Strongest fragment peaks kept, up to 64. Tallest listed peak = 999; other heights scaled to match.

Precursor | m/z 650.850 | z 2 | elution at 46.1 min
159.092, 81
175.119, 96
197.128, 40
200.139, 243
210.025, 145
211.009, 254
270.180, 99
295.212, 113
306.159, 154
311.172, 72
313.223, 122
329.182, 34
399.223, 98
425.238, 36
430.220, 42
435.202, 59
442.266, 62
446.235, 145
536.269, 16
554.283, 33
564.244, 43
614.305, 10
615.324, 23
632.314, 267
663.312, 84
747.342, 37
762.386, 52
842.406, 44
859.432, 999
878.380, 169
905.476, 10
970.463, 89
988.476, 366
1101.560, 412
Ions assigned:
- 175.119: y1 +R
- 306.159: y2 +M
- 435.202: y3 +E
- 564.244: y4 +E
- 663.312: y5 +V
- 762.386: y6 +V
- 859.432: y7 +P
- 430.220: y7 2+
- 988.476: y8 +E
- 1101.560: y9 +I
- 200.139: b2 +AK
- 313.223: b3 +I
- 442.266: b4 +E
- 842.406: y7-NH3
- 970.463: y8-H2O
- 295.212: b3-H2O
- 425.238: b4-NH3
- 197.128: PV internal
- 554.283: PVVEE internal
Putative peptide: AKIEPVVEEMR
Probability: 99%
Modified residues: none
Theoretical neutral mass: 1299.6857 Da
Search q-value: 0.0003
Order not fixed by the main ion series: A1-K2

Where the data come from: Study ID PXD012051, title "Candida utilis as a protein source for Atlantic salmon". The origin of the sample is Salmo salar. Sample conditions: material: blood plasma. Digestion was done with trypsin. Instrument: Q Exactive.